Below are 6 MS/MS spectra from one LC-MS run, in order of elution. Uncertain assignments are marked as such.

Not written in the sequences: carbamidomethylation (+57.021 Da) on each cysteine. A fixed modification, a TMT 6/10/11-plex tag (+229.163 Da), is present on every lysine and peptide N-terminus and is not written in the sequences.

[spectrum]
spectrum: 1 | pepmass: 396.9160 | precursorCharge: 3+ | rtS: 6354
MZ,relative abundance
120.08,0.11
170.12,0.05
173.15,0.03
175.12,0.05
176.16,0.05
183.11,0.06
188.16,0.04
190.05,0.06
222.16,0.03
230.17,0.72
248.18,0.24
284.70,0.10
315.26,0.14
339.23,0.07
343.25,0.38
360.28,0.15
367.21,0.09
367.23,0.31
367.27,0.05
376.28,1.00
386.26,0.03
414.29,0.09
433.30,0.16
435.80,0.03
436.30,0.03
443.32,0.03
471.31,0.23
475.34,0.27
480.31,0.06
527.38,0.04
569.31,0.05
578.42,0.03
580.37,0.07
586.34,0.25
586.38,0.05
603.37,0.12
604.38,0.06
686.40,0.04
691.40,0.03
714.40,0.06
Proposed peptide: unassigned

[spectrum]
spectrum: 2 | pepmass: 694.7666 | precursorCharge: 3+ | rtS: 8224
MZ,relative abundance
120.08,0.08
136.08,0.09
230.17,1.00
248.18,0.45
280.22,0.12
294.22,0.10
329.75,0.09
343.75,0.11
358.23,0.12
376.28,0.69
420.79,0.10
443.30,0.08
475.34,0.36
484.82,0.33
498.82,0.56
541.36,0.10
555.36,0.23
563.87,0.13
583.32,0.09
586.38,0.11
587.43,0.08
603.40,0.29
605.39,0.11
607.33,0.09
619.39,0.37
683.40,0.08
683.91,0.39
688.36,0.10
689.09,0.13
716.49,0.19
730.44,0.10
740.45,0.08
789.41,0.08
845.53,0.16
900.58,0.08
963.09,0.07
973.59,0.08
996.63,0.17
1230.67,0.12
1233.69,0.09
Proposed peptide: not identified

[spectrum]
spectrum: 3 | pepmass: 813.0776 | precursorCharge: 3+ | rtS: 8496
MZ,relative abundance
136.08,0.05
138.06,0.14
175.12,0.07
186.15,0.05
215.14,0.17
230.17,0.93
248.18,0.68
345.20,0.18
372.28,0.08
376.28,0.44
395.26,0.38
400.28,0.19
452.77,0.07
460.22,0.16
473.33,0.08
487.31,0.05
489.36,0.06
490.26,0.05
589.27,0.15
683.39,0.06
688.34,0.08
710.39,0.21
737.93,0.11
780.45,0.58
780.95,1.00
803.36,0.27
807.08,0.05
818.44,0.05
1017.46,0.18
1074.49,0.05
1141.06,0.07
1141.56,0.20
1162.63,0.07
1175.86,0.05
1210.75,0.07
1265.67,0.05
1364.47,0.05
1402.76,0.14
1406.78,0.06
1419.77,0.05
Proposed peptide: no reliable match

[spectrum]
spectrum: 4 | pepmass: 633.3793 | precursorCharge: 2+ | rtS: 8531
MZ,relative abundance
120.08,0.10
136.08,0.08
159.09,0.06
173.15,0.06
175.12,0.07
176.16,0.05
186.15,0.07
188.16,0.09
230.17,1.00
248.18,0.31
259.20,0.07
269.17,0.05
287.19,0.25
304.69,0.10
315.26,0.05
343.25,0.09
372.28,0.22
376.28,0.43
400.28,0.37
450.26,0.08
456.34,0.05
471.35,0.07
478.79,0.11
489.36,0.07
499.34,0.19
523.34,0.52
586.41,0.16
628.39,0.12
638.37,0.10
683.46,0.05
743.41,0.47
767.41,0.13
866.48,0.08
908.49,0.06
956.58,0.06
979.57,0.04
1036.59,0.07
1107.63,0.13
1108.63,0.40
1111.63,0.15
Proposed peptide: AVVEDFK 0.30; alternatively AVEVDFK 0.05
These differ by one swap of neighbours.
Interpreted peaks, assuming the first: y1 at 376.28 | y2 at 523.34 | y3 at 638.37 | y4 at 767.41 | y5 at 866.48 | b2 at 400.28 | b3 at 499.34 | b4 at 628.39 | b5 at 743.41 | a2 at 372.28 | a3 at 471.35 | F immonium at 120.08 | intact tag at 230.17

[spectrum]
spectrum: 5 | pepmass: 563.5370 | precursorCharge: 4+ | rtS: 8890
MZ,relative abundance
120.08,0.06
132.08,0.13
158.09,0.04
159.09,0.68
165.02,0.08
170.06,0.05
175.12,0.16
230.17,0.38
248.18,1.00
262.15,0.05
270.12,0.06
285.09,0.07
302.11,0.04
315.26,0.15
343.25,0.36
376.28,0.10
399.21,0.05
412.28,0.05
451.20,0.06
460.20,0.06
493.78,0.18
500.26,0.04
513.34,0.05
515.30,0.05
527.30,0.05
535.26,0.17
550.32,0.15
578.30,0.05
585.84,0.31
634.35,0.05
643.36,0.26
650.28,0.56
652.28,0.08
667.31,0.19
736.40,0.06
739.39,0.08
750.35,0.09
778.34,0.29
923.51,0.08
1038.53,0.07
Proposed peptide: unassigned

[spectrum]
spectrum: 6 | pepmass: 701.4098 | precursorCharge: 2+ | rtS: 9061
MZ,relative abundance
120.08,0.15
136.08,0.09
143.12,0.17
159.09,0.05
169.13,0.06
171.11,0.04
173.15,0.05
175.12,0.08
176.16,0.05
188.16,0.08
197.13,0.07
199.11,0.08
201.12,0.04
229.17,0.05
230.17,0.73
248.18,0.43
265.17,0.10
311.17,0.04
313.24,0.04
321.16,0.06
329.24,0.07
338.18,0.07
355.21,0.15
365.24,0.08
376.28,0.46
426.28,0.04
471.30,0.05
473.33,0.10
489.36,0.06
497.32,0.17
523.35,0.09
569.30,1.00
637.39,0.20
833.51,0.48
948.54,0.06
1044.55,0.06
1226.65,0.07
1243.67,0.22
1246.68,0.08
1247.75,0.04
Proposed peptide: no confident match

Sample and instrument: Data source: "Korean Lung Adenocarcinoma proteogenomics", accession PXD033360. The analysed material came from Homo sapiens. Proteogenomic study of lung adenocarcinoma in never-smokers lacking EGFR and ALK alterations, integrating genome, transcriptome and TMT-based proteome and phosphoproteome of tumors and adjacent normal tissue. Tumors were classified into proliferation, immune, angiogenesis and metabolism subgroups with distinct outcomes. Each run is one high-pH fraction of a TMT 10-plex set mixing several patients' samples. Proteins were cut into peptides with trypsin. The spectra come from Q Exactive, and fragmentation was by HCD.